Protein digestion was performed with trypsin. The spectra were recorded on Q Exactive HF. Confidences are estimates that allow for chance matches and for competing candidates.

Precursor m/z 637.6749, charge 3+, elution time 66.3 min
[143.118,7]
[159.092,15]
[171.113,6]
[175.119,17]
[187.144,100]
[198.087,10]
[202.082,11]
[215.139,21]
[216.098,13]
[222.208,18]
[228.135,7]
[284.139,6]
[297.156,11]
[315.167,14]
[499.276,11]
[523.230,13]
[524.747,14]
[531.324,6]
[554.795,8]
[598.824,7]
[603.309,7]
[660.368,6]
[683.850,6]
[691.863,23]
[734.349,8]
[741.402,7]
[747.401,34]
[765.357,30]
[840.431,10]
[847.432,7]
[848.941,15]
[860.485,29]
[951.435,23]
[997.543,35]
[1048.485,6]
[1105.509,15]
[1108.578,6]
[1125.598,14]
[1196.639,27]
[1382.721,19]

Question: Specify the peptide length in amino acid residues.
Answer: 16 amino acid residues.

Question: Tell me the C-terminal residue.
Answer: Arginine (R)

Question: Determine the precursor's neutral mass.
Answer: 1910.003 Da. Working: subtract the proton mass 1.00728 from the m/z, then multiply by 3.

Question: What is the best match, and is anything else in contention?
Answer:
#1 TLNTVWAQHLSEEVKR 0.99

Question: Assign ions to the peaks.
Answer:
175.119  y1
531.324  y4
660.368  y5
747.401  y6
860.485  y7
997.543  y8
499.276  y8^2
1125.598  y9
1196.639  y10
598.824  y10^2
1382.721  y11
691.863  y11^2
741.402  y12^2
848.941  y14^2
215.139  b2
1108.578  y9-NH3
554.795  y9-NH3^2
840.431  y14-NH3^2
187.144  a2
198.087  int(NT-H2O)
216.098  int(NT)
228.135  int(LN)
297.156  int(NTV-H2O)
315.167  int(NTV)
159.092  Imm-W

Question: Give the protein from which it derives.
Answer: 60S ribosomal protein L3 (KK1_028217, A0A151S5J5), residues 101 to 116; the same sequence is also encoded elsewhere (other genes: 1).

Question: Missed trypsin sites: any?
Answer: 1, C-terminal to K15.